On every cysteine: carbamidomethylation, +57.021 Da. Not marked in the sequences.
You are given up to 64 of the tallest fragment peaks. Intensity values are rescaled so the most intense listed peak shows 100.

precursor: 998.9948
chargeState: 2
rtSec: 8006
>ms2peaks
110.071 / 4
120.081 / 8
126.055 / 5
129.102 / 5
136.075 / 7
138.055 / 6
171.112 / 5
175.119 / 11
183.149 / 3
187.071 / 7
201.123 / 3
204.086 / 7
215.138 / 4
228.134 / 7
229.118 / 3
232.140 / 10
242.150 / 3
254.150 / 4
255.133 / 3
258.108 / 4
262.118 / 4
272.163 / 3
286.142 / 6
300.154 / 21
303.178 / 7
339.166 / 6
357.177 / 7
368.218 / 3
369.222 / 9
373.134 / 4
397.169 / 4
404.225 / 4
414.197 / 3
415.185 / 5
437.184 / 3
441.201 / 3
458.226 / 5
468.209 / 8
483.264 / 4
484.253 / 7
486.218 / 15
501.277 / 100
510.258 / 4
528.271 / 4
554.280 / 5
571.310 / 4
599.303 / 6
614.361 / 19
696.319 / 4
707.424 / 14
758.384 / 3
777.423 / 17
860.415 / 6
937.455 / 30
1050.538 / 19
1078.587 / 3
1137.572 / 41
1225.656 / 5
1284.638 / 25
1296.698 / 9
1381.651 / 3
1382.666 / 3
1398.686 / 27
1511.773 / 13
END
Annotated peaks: 175.119 (y1+), 232.140 (y2+), 303.178 (y3+), 404.225 (y4+), 501.277 (y5+), 614.361 (y6+), 777.423 (y7+), 937.455 (y8+), 1050.538 (y9+), 1137.572 (y10+), 1284.638 (y11+), 1398.686 (y12+), 1511.773 (y13+), 187.071 (b2+), 300.154 (b3+), 357.177 (b4+), 486.218 (b5+), 599.303 (b6+), 860.415 (b8+), 483.264 (y5-H2O+), 484.253 (y5-NH3+), 1381.651 (y12-NH3+), 339.166 (b4-H2O+), 468.209 (b5-H2O+), 696.319 (b7-NH3+), 272.163 (a3+), 458.226 (a5+), 571.310 (a6+), 171.112 (internal LG), 201.123 (internal SL), 228.134 (internal LN), 229.118 (internal DL), 262.118 (internal NF), 286.142 (internal DLG), 414.197 (internal GELN), 415.185 (internal DLGE), 437.184 (internal LCY), 120.081 (F immonium), 136.075 (Y immonium), 1382.666 (y12-NH3+ isotope)
Rank 1: ADLGELNFSLCYLPTAGR, 99%
Monoisotopic mass: 1995.9724 Da
Explained intensity: 81%
Bonds covered: 16 of 17
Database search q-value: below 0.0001
Source protein: Synaptotagmin-3 (Syt3, O35681)
Protein positions: 427-444
Observed mass: 1995.975 Da
Residues the ladder does not order: A1-D2

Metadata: The sample is from Mus musculus. enzyme=trypsin.